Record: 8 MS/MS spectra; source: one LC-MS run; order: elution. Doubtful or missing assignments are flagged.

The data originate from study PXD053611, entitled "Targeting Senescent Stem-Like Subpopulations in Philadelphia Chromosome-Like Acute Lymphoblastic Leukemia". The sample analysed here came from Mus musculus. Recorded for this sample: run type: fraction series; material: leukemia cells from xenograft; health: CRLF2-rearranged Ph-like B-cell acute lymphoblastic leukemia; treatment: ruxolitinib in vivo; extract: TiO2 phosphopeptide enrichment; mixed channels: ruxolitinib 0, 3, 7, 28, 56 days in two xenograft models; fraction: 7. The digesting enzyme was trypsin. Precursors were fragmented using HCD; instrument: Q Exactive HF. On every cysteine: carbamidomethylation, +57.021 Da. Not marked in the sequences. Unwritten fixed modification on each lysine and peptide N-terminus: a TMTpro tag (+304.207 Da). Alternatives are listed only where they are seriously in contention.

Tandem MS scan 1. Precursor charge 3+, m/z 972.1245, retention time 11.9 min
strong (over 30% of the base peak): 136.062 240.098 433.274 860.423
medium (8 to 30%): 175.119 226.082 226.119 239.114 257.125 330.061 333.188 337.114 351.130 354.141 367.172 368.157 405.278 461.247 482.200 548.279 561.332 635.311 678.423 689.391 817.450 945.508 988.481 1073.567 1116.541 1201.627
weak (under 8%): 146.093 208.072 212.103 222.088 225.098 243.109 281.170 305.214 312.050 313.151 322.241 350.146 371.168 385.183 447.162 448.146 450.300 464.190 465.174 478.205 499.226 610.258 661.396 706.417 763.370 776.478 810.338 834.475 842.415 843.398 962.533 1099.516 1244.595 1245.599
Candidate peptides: {"QQQQQQQQQQQQEAWLSS[Phospho]TSL": "25%", "QQQQQQQQQQQQEAWLS[Phospho]STSL": "25%", "QQQQQQQQQQQQEAWLSSTS[Phospho]L": "15%", "QQQQQQQQQQQQEAWLSST[Phospho]SL": "15%"}
Positional isomers that this scan does not fully resolve.
Assigned peaks (first sequence): tag ion 305.214 | internal QQQ 385.183 | a1 405.278 | b1 433.274 | b2 561.332 | a3 661.396 | b3 689.391 | b4 817.450 | b5 945.508 | b6 1073.567 | b7 1201.627

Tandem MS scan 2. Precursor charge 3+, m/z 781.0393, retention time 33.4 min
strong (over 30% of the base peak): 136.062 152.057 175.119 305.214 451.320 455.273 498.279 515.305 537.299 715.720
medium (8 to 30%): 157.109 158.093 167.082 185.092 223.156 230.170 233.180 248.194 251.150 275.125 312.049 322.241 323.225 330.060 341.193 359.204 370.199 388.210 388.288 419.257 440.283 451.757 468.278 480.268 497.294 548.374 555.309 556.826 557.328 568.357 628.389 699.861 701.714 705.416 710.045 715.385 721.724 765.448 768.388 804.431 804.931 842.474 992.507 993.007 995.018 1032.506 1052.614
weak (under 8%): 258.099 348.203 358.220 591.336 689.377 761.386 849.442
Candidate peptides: {"YS[Phospho]PSQNS[Phospho]PIHHIPSRR selected as M+1": "70%", "YSPS[Phospho]QNS[Phospho]PIHHIPSRR selected as M+1": "30%"}
Positional isomers that this scan does not fully resolve.
From protein: Bcl-2-associated transcription factor 1 (Bclaf1, Q8K019)
Assigned peaks (first sequence): y1-H2O 157.109 | y1-NH3 158.093 | y1 175.119 | tag ion 305.214 | internal PSR 341.193 | internal PIH 348.203 | internal IHH 388.210 | a1 440.283 | y7 2+ 451.757 | b1 468.278 | y4-H2O 497.294 | y4-NH3 498.279 | y4 515.305 | b2-H3PO4 537.299 | y9 2+ 556.826 | y9 2+ isotope 557.328 | y10-H3PO4 2+ 591.336 | y5 628.389 | y6 765.448 | y14-H3PO4 2+ 804.431 | y14-H3PO4 2+ isotope 804.931 | b5-H3PO4 849.442

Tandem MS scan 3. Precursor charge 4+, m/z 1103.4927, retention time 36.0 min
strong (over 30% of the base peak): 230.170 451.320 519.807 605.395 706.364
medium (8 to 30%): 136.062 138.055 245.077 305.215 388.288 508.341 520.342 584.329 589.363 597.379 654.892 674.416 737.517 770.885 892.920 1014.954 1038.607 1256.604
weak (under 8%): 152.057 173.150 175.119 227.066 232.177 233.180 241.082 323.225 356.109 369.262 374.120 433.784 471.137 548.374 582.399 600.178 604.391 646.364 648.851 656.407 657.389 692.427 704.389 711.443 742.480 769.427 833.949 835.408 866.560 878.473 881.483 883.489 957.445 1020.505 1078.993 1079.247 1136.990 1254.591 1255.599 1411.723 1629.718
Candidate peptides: {"KEGDEEDEEDEDEDEEDENDDS[Phospho]KSPGK selected as M+1": "60%", "KEGDEEDEEDEDEDEEDENDDSKS[Phospho]PGK selected as M+1": "40%"}
Positional isomers that this scan does not fully resolve.
From protein: Transcriptional regulator ATRX (Atrx, Q61687)
Assigned peaks (first sequence): internal DE-H2O 227.066 | internal DE 245.077 | tag ion 305.215 | internal DEE-H2O 356.109 | b1 2+ 369.262 | internal DEE 374.120 | b2 2+ 433.784 | y1 451.320 | y2 508.341 | b4 2+ 519.807 | internal KS 520.342 | b5 2+ 584.329 | y6-H3PO4 2+ 597.379 | y3 605.395 | y6 2+ 646.364 | b6 2+ 648.851 | y7-H3PO4 2+ 654.892 | y4-H2O 674.416 | y4 692.427 | b7 2+ 706.364 | b1 737.517 | y9-H3PO4 2+ 769.427 | b8 2+ 770.885 | y10-H3PO4 2+ 833.949 | b9 2+ 835.408 | b2 866.560 | b10 2+ 892.920 | b11 2+ 957.445 | b12 2+ 1014.954 | y13-H3PO4 2+ 1020.505 | b4 1038.607 | b14 2+ 1136.990 | b7 1411.723

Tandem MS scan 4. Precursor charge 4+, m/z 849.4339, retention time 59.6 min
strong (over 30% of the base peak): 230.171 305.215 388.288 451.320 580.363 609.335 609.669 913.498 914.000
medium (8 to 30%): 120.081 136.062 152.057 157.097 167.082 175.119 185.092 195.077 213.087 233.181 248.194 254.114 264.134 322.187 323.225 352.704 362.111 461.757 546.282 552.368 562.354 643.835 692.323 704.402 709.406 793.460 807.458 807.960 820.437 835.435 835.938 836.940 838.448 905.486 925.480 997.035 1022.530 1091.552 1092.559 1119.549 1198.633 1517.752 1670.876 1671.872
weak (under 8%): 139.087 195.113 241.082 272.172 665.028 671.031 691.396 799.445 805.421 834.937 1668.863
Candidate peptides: {"AEDGSVIDYELIDQDARELYDAGVK selected as M+2": "35%", "AEDGSVIDYELIDQ[Deamidated]DARELYDAGVK selected as M+1": "5%"}
The 1 Da shift has two readings: isotope or deamidation.
Assigned peaks (first sequence): y1 451.320 | y10-H2O 2+ 704.402 | y5 793.460 | y12 2+ 834.937 | y12 2+ isotope 835.435 | y12 2+ 2nd isotope 835.938 | y15-NH3 2+ 997.035 | b8 1091.552 | b8 isotope 1092.559 | y8 1198.633 | y12 1668.863

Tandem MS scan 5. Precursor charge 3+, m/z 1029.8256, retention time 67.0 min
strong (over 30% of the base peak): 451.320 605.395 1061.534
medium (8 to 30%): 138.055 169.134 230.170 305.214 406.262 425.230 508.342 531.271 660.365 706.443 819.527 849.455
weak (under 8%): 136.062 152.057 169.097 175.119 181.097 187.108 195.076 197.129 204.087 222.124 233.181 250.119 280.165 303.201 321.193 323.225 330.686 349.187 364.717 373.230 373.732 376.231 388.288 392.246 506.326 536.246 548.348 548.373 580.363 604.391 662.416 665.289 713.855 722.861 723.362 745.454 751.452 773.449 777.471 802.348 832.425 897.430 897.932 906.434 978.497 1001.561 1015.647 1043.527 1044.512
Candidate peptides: {"SRWDET[Phospho]PASQM[Oxidation]GGST[Phospho]PVLTPGK selected as M+1": "70%", "SRWDET[Phospho]PASQM[Oxidation]GGS[Phospho]TPVLTPGK selected as M+1": "25%"}
Positional isomers that this scan does not fully resolve.
From protein: Splicing factor 3B subunit 1 (Sf3b1, Q99NB9)
Assigned peaks (first sequence): internal PA 169.097 | internal PV-CO 169.134 | internal PV 197.129 | y3 2+ 303.201 | tag ion 305.214 | b1 392.246 | b4 2+ 425.230 | y1 451.320 | y2 508.342 | b6-H3PO4 2+ 531.271 | b2 548.348 | y3 605.395 | y4 706.443 | b10-H3PO4 2+ 722.861 | b10-H3PO4 2+ isotope 723.362 | y5 819.527 | b4-NH3 832.425 | b4 849.455 | b5 978.497 | y7 1015.647 | b6-H3PO4 1061.534

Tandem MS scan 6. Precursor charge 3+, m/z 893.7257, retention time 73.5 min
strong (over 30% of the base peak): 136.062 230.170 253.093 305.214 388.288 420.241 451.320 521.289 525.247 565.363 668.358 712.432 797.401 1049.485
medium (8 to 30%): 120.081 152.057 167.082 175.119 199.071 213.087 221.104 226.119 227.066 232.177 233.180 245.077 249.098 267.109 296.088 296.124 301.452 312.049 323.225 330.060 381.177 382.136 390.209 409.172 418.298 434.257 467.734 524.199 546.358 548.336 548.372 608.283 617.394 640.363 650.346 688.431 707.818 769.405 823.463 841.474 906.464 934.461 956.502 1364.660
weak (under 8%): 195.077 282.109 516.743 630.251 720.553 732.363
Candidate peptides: {"DTFEHDPS[Phospho]ES[Phospho]IDEFNK selected as M+1": "99%"}
Molecular formula: C98[13C]14H168N22[15N]4O45P2
Matched intensity: 64%
From protein: Bcl-2-associated transcription factor 1 (Bclaf1, Q8K019)
Assigned peaks: imm(F) 120.081 | internal DP 213.087 | internal DE-H2O 227.066 | internal DE 245.077 | internal EH-H2O 249.098 | internal HD 253.093 | internal EH 267.109 | tag ion 305.214 | internal EHD 382.136 | b1 420.241 | y1 451.320 | b5 2+ 467.734 | b2 521.289 | b6 2+ 525.247 | y2-NH3 548.336 | y2 565.363 | b8-H3PO4 2+ 608.283 | a3 640.363 | b3-H2O 650.346 | b3 668.358 | y3 712.432 | a4 769.405 | b4 797.401 | y4-H2O 823.463 | y4 841.474 | a5 906.464 | b5 934.461 | y5 956.502 | b6 1049.485

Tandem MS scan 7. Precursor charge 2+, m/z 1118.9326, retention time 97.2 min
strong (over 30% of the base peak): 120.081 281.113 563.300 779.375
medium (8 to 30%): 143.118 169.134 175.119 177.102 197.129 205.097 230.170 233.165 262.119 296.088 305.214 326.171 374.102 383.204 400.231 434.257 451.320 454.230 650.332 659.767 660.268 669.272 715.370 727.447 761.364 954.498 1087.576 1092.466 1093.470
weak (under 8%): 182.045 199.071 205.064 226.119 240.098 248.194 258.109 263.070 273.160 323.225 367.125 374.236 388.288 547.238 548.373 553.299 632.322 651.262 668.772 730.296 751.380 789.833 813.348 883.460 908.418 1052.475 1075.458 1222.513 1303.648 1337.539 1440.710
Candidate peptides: {"EESEES[Phospho]EDDM[Oxidation]GFGLFD selected as M+1": "80%"}
Assigned peaks: imm(F) 120.081 | internal GFG 262.119 | y2 281.113 | tag ion 305.214 | b1 434.257 | b2 563.300 | b3-H2O 632.322 | b3 650.332 | a4 751.380 | b4-H2O 761.364 | b4 779.375 | b5 908.418

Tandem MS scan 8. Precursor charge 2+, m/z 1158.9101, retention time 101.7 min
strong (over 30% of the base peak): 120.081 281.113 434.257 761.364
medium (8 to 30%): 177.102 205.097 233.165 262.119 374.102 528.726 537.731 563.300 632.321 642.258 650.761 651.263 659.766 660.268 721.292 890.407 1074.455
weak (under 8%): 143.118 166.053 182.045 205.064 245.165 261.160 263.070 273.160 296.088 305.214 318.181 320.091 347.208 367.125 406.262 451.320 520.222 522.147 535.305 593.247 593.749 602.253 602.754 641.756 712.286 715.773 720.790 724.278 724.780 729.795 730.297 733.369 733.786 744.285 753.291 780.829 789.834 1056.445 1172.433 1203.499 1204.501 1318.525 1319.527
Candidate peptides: {"EES[Phospho]EES[Phospho]EDDM[Oxidation]GFGLFD selected as M+1": "75%"}
Assigned peaks: imm(F) 120.081 | internal GF-CO 177.102 | internal M[Oxidation]G 205.064 | internal GF 205.097 | internal LF-CO 233.165 | internal LF 261.160 | internal GFG 262.119 | internal DM[Oxidation] 263.070 | y2 281.113 | tag ion 305.214 | internal FGL 318.181 | internal DM[Oxidation]G 320.091 | a1 406.262 | b1 434.257 | a2 535.305 | b2 563.300 | b3-H3PO4 632.321 | b3-H2O 712.286 | b3 730.297 | b4-H3PO4 761.364 | b5-H3PO4 890.407